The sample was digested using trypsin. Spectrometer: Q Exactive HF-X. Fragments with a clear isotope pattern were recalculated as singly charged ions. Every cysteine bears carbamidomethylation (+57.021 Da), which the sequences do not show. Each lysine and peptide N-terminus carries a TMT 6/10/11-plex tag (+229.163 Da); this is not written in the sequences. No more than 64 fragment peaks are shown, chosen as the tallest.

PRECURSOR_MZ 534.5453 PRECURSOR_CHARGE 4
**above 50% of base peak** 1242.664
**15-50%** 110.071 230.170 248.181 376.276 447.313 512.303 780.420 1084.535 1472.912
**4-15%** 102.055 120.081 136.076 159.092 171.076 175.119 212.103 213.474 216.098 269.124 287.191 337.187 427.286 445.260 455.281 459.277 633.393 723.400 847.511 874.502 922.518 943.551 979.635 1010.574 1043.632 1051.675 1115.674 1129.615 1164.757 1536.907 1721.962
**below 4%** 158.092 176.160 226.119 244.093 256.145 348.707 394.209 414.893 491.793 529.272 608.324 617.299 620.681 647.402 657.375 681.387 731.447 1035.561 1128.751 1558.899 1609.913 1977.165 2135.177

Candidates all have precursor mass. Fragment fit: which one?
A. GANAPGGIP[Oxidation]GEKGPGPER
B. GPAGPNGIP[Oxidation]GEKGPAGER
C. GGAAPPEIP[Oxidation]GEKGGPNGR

Candidate B. b and y ions with a match: 2 for A, 11 for B and 4 for C.

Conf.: high, 90%
Ions assigned:
102.055,immonium E
158.092,y_1-NH3
175.119,y_1
226.119,internal-PAG
230.170,whole tag
269.124,internal-GPN
287.191,b_1
414.893,y_10³⁺
427.286,a_3
455.281,b_3
512.303,b_4
529.272,y_5
657.375,internal-P[Oxidation]GEK
723.400,b_6
780.420,b_7
943.551,y_7
1129.615,y_9
1242.664,y_10